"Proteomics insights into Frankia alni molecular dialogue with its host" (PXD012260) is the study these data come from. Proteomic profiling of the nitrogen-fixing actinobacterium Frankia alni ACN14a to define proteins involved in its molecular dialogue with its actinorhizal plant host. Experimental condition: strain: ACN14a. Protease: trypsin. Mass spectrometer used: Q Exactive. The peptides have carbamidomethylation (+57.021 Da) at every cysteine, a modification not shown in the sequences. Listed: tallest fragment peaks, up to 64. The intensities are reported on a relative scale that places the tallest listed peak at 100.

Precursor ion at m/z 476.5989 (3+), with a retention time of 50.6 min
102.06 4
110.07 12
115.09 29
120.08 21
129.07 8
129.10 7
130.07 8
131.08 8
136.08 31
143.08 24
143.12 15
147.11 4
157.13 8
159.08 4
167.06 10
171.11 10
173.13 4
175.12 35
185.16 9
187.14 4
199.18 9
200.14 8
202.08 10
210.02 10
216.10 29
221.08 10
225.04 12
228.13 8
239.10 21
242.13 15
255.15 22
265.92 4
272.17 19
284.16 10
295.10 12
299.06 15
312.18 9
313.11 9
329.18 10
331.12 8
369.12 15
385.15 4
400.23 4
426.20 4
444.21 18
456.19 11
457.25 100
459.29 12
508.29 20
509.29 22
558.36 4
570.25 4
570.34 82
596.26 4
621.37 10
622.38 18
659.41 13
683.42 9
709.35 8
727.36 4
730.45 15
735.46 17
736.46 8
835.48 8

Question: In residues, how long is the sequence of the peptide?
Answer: 13 amino acid residues.

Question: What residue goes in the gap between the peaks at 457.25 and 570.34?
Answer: Taking the difference yields 113.09, in agreement with leucine or isoleucine (L/I), residue mass 113.08.

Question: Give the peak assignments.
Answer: 102.06 = E immonium; 175.12 = y1; 200.14 = a2; 228.13 = b2; 255.15 = y2-NH3; 272.17 = y2; 313.11 = internal-NSE-H2O; 331.12 = internal-NSE; 400.23 = y3; 426.20 = b4-H2O; 444.21 = b4; 457.25 = y4; 570.34 = y5; 683.42 = y6; 727.36 = b7-H2O

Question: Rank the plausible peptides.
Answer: INSELSTILGQPR [firm]

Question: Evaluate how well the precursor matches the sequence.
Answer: The error is -2.2 ppm, given a calculated m/z of 476.5999.

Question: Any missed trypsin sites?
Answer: Count: 0.

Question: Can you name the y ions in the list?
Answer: y1, y2, y3, y4, y5 and y6.